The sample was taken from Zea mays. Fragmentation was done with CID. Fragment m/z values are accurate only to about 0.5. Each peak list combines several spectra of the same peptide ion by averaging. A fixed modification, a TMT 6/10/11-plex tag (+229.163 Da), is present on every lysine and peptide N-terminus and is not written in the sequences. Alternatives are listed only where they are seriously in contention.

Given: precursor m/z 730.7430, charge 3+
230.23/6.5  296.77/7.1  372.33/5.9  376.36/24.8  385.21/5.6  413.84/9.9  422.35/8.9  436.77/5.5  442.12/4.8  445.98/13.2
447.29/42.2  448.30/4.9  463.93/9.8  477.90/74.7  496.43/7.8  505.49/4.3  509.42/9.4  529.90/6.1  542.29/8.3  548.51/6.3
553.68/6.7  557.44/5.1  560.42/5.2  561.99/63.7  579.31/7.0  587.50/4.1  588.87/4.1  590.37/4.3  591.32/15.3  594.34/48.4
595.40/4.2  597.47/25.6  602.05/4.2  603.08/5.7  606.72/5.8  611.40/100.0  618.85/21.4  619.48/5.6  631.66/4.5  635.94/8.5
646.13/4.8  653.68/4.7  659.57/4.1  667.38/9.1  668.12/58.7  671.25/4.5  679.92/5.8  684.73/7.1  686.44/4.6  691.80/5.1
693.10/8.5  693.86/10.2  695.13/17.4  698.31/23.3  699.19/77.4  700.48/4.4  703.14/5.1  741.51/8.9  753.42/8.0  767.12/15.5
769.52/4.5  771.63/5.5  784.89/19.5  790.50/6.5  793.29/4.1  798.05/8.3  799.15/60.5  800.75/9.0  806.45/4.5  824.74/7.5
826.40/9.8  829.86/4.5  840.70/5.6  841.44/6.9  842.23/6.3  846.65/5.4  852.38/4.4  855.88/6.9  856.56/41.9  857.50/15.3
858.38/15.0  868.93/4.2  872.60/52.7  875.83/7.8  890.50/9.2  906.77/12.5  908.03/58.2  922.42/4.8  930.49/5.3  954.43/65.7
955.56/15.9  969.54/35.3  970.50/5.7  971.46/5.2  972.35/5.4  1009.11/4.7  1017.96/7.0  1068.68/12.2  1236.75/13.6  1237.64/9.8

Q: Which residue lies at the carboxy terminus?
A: Residue: lysine (K).

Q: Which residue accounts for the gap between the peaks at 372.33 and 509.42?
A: That is a gap of 137.09, so it matches histidine (H) (residue mass 137.06).

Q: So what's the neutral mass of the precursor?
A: It comes to 2189.207 Da, via (m/z − 1.00728) × 3.

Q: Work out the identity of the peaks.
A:
| m/z | ion |
|---|---|
| 372.33 | b2 |
| 376.36 | y1 or b5-H2O(2+) |
| 385.21 | b5(2+) |
| 413.84 | b6(2+) |
| 447.29 | y2 |
| 448.30 | y2+i |
| 477.90 | b7(2+) |
| 509.42 | b3 |
| 561.99 | b9(2+) |
| 594.34 | y3 |
| 595.40 | y3+i |
| 611.40 | b10(2+) |
| 618.85 | y9(2+) |
| 668.12 | b11(2+) |
| 741.51 | y4 |
| 769.52 | b5 |
| 799.15 | b13(2+) |
| 826.40 | b6 |
| 841.44 | y13(2+) |
| 856.56 | y5 |
| 857.50 | y5+i |
| 872.60 | b14(2+) |
| 908.03 | b15(2+) |
| 954.43 | b7 |
| 955.56 | b7+i |
| 969.54 | y6 |
| 970.50 | y6+i |
| 1068.68 | y7 |
| 1236.75 | y9 |
| 1237.64 | y9+i |

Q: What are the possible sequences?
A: AAHM[+15.9949]LGQPAVLDFFAK
Reliability: 0.99